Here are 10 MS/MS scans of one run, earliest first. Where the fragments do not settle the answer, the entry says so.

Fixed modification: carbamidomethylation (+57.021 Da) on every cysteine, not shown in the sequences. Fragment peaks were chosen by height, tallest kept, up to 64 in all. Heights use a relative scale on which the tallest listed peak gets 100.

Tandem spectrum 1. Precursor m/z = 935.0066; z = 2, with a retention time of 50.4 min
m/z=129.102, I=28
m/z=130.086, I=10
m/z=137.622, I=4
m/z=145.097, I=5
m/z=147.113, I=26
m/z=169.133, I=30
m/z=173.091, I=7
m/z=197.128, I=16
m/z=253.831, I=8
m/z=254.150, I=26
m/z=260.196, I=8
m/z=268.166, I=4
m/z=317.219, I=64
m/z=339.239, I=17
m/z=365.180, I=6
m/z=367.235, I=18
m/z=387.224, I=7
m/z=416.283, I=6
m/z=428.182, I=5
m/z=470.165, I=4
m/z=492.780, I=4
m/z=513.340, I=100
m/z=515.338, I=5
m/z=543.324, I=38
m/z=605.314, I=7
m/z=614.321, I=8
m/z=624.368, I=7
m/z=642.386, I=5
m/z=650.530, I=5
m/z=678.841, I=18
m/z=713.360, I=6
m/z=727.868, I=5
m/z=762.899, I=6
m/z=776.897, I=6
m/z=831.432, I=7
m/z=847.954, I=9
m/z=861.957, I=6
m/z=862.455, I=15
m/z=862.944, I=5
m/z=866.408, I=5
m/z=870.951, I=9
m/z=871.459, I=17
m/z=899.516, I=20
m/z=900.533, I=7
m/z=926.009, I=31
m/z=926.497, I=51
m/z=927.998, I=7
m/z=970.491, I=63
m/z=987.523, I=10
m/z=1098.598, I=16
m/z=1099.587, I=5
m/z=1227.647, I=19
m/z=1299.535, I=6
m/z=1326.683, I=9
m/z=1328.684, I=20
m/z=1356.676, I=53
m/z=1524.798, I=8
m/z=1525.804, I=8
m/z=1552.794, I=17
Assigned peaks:
129.102  y1-H2O
130.086  y1-NH3
145.097  a2
147.113  y1
169.133  int. PV-CO
173.091  b2
197.128  int. PV
254.150  int. PVG
260.196  y2
268.166  b3-H2O
317.219  y3
367.235  int. PVGL
387.224  b4
416.283  y4
513.340  y5
543.324  b5
605.314  b11-H2O^2
614.321  b11^2
624.368  y6-H2O
642.386  y6
678.841  b12^2
776.897  b14^2
861.957  b16^2
899.516  y8
926.009  prec-H2O^2
926.497  prec-NH3^2
970.491  b9
1098.598  b10
1227.647  b11
1326.683  y12
1328.684  a12
1356.676  b12
1524.798  a14
1525.804  a14 M+1
1552.794  b14
Assignment: ATITRPNTDKEEPVGLK
ID confidence: high, 99%

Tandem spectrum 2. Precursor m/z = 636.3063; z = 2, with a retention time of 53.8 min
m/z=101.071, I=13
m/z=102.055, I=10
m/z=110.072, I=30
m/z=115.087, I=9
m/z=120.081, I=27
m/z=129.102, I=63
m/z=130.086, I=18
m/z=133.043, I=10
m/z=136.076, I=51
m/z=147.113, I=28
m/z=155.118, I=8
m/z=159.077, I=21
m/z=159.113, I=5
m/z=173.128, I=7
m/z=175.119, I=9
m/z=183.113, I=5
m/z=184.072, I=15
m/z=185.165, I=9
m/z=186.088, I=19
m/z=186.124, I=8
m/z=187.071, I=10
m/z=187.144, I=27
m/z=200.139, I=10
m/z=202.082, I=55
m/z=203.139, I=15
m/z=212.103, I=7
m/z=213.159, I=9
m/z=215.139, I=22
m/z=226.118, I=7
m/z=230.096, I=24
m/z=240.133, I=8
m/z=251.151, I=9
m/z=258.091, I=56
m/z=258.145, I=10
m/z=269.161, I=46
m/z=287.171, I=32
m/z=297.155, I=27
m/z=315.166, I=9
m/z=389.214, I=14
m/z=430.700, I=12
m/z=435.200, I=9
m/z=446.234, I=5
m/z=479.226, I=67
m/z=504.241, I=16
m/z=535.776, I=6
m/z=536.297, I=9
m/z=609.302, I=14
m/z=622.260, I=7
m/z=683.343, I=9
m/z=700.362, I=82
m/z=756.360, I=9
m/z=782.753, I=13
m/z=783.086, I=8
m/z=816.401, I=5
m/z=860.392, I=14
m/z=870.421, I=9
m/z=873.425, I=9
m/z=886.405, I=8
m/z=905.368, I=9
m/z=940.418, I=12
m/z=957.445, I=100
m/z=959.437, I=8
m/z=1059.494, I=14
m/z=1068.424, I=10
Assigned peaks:
129.102  y1-H2O
130.086  y1-NH3
133.043  imm C(cam)
147.113  y1
184.072  b3-H2O
186.124  y2-H2O
202.082  b3
240.133  int. GSL-H2O
258.145  int. GSL
287.171  a4
297.155  b4-H2O
315.166  b4
389.214  y4
430.700  y8^2
479.226  y9^2
504.241  y5
700.362  y7
860.392  y8
940.418  y9-NH3
957.445  y9
Assignment: GGSLPCPVDANGK
ID confidence: high, 99%

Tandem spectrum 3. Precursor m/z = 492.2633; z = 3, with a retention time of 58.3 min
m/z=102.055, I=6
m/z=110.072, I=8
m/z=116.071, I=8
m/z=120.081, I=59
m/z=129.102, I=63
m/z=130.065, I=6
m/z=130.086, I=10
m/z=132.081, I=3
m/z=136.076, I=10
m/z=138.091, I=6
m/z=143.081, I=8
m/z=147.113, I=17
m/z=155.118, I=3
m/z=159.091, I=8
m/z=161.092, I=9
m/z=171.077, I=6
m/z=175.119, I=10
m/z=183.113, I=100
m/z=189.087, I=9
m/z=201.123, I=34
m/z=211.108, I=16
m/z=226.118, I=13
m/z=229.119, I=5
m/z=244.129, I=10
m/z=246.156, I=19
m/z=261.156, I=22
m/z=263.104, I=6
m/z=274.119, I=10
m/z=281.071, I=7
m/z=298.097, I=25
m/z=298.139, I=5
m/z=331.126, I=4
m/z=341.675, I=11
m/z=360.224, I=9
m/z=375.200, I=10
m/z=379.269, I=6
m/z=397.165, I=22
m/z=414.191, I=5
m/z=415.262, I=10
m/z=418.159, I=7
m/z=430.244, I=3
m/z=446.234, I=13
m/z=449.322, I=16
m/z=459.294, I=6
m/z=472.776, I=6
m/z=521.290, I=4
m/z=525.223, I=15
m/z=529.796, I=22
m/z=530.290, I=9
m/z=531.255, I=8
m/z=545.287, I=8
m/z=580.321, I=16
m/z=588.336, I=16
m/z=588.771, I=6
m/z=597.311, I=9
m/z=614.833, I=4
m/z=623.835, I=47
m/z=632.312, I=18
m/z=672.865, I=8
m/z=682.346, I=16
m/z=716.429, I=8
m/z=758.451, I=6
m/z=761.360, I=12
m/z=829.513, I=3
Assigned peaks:
102.055  a1
129.102  y1-H2O
130.086  y1-NH3
147.113  y1
201.123  a2
211.108  b2-H2O
229.119  b2
244.129  y2-NH3
261.156  y2
298.139  b3-H2O
331.126  int. TND
360.224  y3
415.262  y7^2
418.159  int. STND
459.294  y4
472.776  y8^2
529.796  y9^2
580.321  y10^2
588.336  y5
614.833  y11-H2O^2
623.835  y11^2
716.429  y6
829.513  y7
Assignment: EVSTNDLKEVVNK
ID confidence: high, 99%

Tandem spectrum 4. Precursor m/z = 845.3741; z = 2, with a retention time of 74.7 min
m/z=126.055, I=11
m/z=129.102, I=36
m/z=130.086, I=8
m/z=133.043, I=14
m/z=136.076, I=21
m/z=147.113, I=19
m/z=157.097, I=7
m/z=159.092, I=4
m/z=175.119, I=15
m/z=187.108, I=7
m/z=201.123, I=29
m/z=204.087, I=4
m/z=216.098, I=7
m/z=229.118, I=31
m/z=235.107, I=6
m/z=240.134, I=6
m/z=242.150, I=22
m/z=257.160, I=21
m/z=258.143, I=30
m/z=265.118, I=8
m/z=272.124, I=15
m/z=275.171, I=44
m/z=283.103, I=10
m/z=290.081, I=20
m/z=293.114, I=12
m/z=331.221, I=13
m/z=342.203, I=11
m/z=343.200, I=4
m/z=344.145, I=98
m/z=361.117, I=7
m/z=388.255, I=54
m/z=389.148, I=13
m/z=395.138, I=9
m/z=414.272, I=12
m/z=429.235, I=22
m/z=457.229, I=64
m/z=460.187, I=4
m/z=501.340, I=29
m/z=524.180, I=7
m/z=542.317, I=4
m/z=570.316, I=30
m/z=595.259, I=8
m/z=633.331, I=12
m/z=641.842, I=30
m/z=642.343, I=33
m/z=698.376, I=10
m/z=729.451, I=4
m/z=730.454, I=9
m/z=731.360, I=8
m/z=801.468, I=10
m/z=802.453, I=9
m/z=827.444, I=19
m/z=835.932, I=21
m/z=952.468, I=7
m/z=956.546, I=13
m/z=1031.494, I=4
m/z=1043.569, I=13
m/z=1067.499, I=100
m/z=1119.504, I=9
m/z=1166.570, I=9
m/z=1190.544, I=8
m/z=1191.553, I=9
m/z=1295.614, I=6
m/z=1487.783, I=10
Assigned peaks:
133.043  imm C(cam)
136.076  imm Y
175.119  y1
235.107  b2
395.138  b3
524.180  b4
1067.499  y9
1166.570  y10
1295.614  y11
Assignment: YACEVPEEYISSSR
ID confidence: fairly high, 90%

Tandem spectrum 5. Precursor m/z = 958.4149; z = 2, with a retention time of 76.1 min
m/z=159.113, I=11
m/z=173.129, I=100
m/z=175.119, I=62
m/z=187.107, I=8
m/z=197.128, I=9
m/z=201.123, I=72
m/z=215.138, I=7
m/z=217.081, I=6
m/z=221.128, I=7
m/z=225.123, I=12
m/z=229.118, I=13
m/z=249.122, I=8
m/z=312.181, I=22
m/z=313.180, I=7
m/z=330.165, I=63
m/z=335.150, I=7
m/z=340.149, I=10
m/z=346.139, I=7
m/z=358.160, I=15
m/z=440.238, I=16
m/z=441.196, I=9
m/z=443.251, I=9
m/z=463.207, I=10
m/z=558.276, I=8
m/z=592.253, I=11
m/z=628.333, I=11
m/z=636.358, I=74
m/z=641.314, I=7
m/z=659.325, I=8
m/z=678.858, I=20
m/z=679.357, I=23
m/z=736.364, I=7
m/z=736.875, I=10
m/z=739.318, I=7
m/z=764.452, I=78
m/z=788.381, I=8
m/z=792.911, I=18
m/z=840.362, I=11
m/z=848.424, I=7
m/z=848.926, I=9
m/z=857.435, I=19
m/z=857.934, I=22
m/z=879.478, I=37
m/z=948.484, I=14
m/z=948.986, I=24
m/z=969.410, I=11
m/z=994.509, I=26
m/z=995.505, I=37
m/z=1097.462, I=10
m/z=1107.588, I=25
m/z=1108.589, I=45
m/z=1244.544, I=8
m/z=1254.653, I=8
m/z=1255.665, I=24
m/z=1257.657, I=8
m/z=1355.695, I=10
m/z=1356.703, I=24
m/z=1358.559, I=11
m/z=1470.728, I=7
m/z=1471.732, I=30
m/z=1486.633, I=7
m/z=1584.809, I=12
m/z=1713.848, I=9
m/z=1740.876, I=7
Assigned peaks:
159.113  a2
175.119  y1
187.107  b2
335.150  y2
463.207  y3
592.253  y4
739.318  y5
840.362  y6
969.410  y7
1097.462  y8
1244.544  y9
1358.559  y10
1486.633  y12
Assignment: SVENGANFQETFEQCR
ID confidence: fairly high, 90%
Probable second peptide in the scan: TVELDTFLDDKPVQHR/2 at m/z 956.99, with b2 201.123, b3 330.165, y3 440.238, b4 443.251, b5 558.276, y5 636.358, b6 659.325, y6 764.452, y7 879.478, y8 994.509, y9 1107.588, y10 1254.653, y11 1355.695, y12 1470.728

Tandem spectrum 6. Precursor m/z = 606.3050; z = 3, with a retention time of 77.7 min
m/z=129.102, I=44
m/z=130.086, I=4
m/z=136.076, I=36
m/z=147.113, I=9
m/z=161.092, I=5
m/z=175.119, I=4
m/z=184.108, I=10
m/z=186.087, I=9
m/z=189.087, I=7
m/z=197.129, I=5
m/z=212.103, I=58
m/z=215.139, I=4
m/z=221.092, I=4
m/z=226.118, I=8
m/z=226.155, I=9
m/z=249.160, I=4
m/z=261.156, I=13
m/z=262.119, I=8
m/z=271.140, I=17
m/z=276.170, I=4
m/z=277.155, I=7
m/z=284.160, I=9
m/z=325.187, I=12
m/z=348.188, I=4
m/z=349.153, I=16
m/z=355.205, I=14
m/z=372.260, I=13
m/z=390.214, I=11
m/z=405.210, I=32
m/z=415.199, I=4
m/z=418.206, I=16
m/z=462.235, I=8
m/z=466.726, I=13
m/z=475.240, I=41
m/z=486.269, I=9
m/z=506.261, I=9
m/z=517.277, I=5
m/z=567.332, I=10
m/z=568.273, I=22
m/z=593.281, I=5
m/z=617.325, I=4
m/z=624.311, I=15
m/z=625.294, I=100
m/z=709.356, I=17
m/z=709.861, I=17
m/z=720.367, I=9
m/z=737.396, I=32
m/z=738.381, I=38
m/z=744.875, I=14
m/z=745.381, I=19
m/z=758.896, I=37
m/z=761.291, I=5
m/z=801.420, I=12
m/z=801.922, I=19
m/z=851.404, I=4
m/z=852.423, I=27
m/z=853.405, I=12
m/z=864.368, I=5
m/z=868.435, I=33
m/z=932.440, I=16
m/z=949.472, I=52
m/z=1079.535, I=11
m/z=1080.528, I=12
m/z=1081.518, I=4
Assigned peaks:
129.102  y1-H2O
130.086  y1-NH3
136.076  imm Y
147.113  y1
184.108  int. PN-CO
186.087  int. GQ
212.103  int. PN
221.092  int. GY
249.160  int. YL-CO
261.156  y2
276.170  b2
277.155  int. YL
325.187  int. PNI
348.188  y3
349.153  int. GQY
405.210  y4
418.206  y8-NH3^2
462.235  int. GQYL
466.726  y9-NH3^2
475.240  y9^2
568.273  y5
624.311  b5
625.294  y6
720.367  b6-NH3
737.396  b6
738.381  y7
851.404  b7-NH3
852.423  y8
868.435  b7
932.440  y9-NH3
949.472  y9
1079.535  b9
Assignment: FKGQYLMPNIGYGSNK
ID confidence: high, 99%

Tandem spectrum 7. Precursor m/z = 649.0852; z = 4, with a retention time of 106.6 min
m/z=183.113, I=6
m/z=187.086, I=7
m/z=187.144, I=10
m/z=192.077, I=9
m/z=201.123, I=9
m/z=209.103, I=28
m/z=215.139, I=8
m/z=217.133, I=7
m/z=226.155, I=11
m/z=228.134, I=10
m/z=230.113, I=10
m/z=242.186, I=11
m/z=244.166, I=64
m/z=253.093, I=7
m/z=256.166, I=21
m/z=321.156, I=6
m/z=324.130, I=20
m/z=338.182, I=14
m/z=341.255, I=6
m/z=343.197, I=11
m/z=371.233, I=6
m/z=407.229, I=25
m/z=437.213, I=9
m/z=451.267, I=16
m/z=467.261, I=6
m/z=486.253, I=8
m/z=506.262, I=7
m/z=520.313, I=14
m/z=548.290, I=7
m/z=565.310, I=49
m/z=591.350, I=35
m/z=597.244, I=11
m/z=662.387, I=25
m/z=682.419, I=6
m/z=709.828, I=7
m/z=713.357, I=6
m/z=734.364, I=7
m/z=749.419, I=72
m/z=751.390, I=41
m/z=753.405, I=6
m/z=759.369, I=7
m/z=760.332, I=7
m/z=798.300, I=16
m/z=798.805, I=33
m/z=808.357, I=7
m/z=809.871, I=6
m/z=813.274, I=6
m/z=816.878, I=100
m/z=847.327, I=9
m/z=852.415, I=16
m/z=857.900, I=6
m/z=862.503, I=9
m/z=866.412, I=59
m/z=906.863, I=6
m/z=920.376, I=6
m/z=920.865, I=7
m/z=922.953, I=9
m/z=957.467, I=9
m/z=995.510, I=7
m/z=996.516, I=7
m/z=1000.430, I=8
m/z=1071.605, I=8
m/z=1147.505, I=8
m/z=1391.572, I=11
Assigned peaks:
183.113  int. LS-H2O
201.123  int. LS
226.155  y2-H2O
228.134  int. NI
230.113  int. SAA
242.186  b2
244.166  y2
256.166  int. AAL
343.197  int. LSAA
407.229  y3
486.253  b4
520.313  y4
591.350  y5
662.387  y6
709.828  b12^2
749.419  y7
759.369  b13^2
816.878  b14^2
857.900  b15-NH3^2
862.503  y8
866.412  b15^2
922.953  b16^2
957.467  b17-H2O^2
Assignment: LKEDFGDDNIRDVDVLSAALYPK
ID confidence: high, 99%

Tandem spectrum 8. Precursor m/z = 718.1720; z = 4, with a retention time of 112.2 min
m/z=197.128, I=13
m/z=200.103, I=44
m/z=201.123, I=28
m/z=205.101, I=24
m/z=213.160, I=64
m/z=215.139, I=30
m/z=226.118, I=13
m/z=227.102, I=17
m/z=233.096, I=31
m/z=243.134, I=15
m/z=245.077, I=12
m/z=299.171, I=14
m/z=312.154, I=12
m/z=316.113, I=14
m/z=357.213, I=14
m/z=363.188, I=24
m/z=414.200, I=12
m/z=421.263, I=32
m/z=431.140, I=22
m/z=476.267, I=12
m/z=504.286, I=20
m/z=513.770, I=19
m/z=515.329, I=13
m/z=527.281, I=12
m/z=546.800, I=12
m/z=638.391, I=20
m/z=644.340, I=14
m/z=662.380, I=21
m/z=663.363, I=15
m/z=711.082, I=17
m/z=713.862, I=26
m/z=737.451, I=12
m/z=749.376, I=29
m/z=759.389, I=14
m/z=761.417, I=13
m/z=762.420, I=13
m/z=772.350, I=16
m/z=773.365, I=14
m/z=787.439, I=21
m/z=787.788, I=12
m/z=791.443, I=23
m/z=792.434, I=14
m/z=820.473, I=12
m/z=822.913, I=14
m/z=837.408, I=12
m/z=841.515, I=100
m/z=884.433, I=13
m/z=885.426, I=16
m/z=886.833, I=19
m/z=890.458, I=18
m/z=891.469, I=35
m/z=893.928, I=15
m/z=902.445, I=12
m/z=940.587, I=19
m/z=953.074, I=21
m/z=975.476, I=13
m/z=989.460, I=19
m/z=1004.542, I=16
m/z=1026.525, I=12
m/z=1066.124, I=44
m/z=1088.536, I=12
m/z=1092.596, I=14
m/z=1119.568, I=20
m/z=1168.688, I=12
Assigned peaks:
213.160  b2
299.171  int. VAQ
312.154  int. VPD
414.200  int. AQVD
421.263  y8^2
638.391  int. PVKVDV
711.082  y20^3
841.515  y8
940.587  y9
953.074  y18^2
1066.124  y20^2
1168.688  y11
Assignment: LVAQVDLPEPVKVDVVEVVPDKAILGK
ID confidence: low, 60%
Runners-up: anything else (low, 40%)

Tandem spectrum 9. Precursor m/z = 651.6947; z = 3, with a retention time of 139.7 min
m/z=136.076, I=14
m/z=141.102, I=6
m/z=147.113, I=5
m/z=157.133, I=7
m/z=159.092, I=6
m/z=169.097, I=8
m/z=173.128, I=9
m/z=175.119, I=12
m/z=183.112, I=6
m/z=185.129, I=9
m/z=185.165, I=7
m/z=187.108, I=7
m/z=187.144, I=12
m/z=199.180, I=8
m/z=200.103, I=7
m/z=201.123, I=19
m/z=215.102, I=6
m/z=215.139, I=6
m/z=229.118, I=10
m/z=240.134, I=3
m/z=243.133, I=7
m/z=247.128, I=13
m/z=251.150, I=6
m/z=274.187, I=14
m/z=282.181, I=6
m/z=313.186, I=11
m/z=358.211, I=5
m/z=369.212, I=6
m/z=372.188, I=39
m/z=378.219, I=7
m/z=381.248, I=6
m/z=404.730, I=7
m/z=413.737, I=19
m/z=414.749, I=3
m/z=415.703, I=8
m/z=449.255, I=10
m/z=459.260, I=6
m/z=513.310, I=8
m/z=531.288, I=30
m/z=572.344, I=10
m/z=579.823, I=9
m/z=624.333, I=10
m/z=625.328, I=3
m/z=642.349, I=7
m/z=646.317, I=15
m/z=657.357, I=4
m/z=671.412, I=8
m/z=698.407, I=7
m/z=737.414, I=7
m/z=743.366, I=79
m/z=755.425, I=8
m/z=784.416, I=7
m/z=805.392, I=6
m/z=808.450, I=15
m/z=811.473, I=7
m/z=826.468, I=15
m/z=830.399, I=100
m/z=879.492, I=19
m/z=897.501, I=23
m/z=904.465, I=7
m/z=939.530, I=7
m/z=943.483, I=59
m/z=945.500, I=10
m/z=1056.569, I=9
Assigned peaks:
157.133  int. AL-CO
173.128  int. SL-CO
175.119  y1
183.112  int. SL-H2O
185.129  int. AL
200.103  b2
201.123  int. SL
215.139  int. IE-CO
229.118  int. EV
243.133  int. IE
274.187  y2
313.186  b3
372.188  y6^2
415.703  y7^2
531.288  y4
624.333  b6-H2O
642.349  b6
646.317  y5
737.414  b7-H2O
743.366  y6
755.425  b7
808.450  b8-H2O
826.468  b8
830.399  y7
879.492  b9-H2O
897.501  b9
943.483  y8
1056.569  y9
Assignment: QALIESLAAILSPDQEVR
ID confidence: high, 99%

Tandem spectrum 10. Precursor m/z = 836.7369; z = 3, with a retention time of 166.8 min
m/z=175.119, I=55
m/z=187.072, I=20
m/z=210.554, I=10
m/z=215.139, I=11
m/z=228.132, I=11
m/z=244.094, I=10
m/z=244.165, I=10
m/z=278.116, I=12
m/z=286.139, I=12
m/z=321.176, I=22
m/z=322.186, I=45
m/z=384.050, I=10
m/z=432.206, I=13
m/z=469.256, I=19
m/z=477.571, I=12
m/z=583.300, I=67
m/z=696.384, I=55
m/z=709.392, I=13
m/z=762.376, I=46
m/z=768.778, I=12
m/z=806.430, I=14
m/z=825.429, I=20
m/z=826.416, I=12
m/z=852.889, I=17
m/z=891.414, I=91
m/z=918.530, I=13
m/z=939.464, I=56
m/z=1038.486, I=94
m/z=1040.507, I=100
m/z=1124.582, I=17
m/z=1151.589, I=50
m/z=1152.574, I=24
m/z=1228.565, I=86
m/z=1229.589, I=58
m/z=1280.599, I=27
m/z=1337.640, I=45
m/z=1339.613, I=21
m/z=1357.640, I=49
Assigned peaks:
175.119  y1
187.072  int. EG
244.094  int. NE
322.186  y2
469.256  y3
583.300  y4
696.384  y5
762.376  b6
825.429  y6
891.414  b7
939.464  y7
1038.486  b8
1040.507  y8
1151.589  b9
1228.565  y10
1280.599  b10
1337.640  b11
1339.613  y11-H2O
1357.640  y11
Assignment: VRDYLDEFLEGMTNELNFFR
ID confidence: high, 99%

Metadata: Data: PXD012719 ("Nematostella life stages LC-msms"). Sample from Nematostella vectensis. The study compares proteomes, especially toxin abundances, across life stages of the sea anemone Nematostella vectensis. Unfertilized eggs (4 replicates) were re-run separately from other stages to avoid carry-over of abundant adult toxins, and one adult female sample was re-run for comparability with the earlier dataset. Proteins were cut into peptides with trypsin. The instrument was Q Exactive, and the fragmentation method was HCD.